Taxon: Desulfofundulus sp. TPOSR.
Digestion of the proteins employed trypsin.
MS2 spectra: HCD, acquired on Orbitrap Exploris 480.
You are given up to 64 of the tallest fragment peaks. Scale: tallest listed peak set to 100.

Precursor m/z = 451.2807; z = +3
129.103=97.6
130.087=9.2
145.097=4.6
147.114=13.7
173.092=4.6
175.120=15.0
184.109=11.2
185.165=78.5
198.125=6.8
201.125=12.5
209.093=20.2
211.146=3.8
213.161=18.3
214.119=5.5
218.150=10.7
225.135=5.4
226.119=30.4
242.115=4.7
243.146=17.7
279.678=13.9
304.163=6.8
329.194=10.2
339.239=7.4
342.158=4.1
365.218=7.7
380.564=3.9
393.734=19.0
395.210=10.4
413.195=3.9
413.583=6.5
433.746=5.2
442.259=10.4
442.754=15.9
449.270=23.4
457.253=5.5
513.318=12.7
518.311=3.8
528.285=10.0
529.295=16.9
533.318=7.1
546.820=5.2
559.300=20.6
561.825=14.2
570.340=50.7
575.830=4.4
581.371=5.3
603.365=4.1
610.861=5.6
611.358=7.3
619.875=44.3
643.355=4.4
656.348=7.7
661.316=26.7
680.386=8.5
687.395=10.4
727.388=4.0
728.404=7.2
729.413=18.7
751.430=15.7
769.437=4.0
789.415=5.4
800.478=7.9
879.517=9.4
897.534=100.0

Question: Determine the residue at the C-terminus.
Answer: Lysine [K].

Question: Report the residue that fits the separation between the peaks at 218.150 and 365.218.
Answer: Difference 147.068, in line with phenylalanine (F) (residue mass 147.068).

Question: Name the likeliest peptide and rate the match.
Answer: LVNKPLKGHFAK
Estimated confidence: 99%

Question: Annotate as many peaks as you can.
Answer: y8 at 897.534; y1-H2O at 129.103; a2 at 185.165; y10^2 at 570.340; y11^2 at 619.875; y8^2 at 449.270; y5 at 559.300; b2 at 213.161; internal NK at 243.146; y10-NH3^2 at 561.825; y1 at 147.114; y9^2 at 513.318; y2-NH3 at 201.125; y2 at 218.150; y6 at 687.395; y1-NH3 at 130.087; internal PLKGHF at 680.386; y7 at 800.478; y3 at 365.218; internal KPL at 339.239; y11-NH3^2 at 611.358; internal PLKGH at 533.318; y11^3 at 413.583; internal VN at 214.119; internal GHF at 342.158; b11^2 at 603.365; internal GHFA at 413.195; y10^3 at 380.564; internal PL at 211.146